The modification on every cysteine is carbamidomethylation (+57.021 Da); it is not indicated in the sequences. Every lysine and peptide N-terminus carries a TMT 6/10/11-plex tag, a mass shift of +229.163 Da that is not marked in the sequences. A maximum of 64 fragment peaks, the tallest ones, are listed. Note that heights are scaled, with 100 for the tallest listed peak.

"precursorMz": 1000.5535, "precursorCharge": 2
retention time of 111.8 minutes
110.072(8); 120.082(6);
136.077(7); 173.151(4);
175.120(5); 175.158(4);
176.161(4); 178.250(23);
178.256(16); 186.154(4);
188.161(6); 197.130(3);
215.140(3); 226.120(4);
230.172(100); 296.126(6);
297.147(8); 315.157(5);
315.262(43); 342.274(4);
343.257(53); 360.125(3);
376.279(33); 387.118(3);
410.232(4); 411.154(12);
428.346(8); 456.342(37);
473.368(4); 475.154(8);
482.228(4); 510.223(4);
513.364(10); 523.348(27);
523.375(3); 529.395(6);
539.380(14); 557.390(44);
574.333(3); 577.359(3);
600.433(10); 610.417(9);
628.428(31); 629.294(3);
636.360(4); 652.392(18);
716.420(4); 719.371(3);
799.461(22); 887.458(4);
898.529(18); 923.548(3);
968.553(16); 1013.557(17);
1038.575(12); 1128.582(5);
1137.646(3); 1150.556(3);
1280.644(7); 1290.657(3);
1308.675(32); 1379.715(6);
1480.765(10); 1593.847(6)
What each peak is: [(230.172, "cleaved tag"), (343.257, "b1+"), (557.390, "b3+"), (315.262, "a1+"), (456.342, "b2+"), (376.279, "y1+"), (1308.675, "y9-CH4SO+"), (628.428, "b4+"), (523.348, "y2+"), (799.461, "y4+"), (898.529, "y5+"), (652.392, "y3+"), (1013.557, "y6+"), (968.553, "precursor-CH4SO++"), (539.380, "b3-H2O+"), (1038.575, "b8-CH4SO+"), (1480.765, "y11-CH4SO+"), (600.433, "a4+"), (610.417, "b4-H2O+"), (428.346, "a2+"), (475.154, "int PM(+15.99)DD"), (1593.847, "y12-CH4SO+"), (1379.715, "y10-CH4SO+"), (529.395, "a3+"), (120.082, "Imm-F"), (1128.582, "y7+"), (215.140, "int LT"), (1137.646, "b9-CH4SO+"), (923.548, "b7-CH4SO+"), (360.125, "int PM(+15.99)D"), (197.130, "int LT-H2O")]
Candidates:
* ILTAPM(+15.99)DDVFEFK (0.90)
* ILTAP(+15.99)MDDVFEFK (0.10)
The site of the modification is ambiguous.
Chemical formula: C87[13C]8H148N16[15N]2O26S
Calculated monoisotopic mass: 1999.0742 Da
Error: +9.1 ppm
Explained intensity: 76%
Bonds covered: 11 of 12
Protein match: Formylmethanofuran dehydrogenase subunit E region (Dhaf_0346, B8G1P0)
Protein positions: 112-124

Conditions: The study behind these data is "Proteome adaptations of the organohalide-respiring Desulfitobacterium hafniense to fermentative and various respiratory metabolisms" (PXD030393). The sample was taken from Desulfitobacterium hafniense DCB-2. Recorded for this sample: strain: DCB-2; material: cells; extract: OFF-Gel peptide fraction; fraction: 01. For digestion, trypsin was used. Setup: Orbitrap Fusion Lumos, HCD.